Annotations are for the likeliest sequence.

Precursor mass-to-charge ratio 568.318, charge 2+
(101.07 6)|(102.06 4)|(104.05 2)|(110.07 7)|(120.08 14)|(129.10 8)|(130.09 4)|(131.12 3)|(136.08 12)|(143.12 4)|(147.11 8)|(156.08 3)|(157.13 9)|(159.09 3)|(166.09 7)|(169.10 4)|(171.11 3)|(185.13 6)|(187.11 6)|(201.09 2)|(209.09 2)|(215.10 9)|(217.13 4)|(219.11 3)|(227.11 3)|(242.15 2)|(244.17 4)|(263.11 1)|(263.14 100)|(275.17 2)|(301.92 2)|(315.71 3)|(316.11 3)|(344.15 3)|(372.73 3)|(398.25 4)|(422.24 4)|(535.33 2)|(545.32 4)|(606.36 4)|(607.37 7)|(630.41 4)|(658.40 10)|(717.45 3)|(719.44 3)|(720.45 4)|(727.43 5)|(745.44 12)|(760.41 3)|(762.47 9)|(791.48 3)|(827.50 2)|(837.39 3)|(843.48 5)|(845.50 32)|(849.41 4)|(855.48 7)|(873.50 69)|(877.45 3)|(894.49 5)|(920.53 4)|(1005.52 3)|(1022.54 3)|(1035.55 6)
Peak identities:
166.09,y1
263.14,y2
894.49,y7
1022.54,y8
242.15,b2
398.25,b3
545.32,b4
658.40,b5
745.44,b6
873.50,b7
1005.52,y8-NH3
727.43,b6-H2O
855.48,b7-H2O
630.41,a5
717.45,a6
845.50,a7
101.07,imm. Q
120.08,imm. F
Sequences that fit:
1. IQRFLSQPF [0.99]
Mods: none
Elemental formula: C54H82N14O13
Backbone bonds with an ion: 8 of 8
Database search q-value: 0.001
Protein match: ATP synthase F(1) complex catalytic subunit beta, mitochondrial (Atp5f1b, P56480)
Protein's organism: Mus musculus
Peptide ends: one end was not made by the enzyme

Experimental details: The sample derives from Mus musculus. Experimental condition: strain: C57BL/10J; extract: SDS lysate, MED FASP LysC and trypsin digest. Protease: trypsin. Fragmentation was carried out by HCD, with Q Exactive HF as the instrument.